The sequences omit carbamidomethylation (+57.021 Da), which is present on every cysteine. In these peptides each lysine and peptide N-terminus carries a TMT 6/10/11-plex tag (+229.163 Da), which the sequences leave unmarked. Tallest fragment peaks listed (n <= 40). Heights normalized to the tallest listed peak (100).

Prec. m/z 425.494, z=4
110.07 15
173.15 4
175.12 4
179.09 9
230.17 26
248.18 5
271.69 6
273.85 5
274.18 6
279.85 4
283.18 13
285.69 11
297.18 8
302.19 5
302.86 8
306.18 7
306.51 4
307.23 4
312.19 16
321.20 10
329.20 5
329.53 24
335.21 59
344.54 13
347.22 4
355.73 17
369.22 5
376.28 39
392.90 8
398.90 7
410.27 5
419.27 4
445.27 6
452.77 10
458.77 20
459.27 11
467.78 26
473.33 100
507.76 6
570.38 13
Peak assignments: y1 = 376.28 | y2 = 473.33 | y3 = 570.38 | y3++ = 285.69 | b2++ = 271.69 | b4-H3PO4++ = 355.73 | b6-H3PO4++ = 467.78 | b6-H2O++ = 507.76 | H immonium = 110.07 | tag ion = 230.17
First choice: RRVS[Phospho]HSPPPK (prob. 80%); alternatively RRVSHS[Phospho]PPPK (prob. 15%)
From protein: Serine/arginine repetitive matrix protein 1 (SRRM1, Q8IYB3) | Residues: 633-642 | Observed mass: 1697.947 Da

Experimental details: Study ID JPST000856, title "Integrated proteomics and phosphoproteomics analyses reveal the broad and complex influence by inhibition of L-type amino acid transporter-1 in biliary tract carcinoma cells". Sample: Homo sapiens. Recorded for this sample: strain: HuCCT1; material: biliary tract cancer cells; extract: IMAC phosphopeptide enrichment. Digestion of the proteins employed trypsin. Spectra from Q Exactive.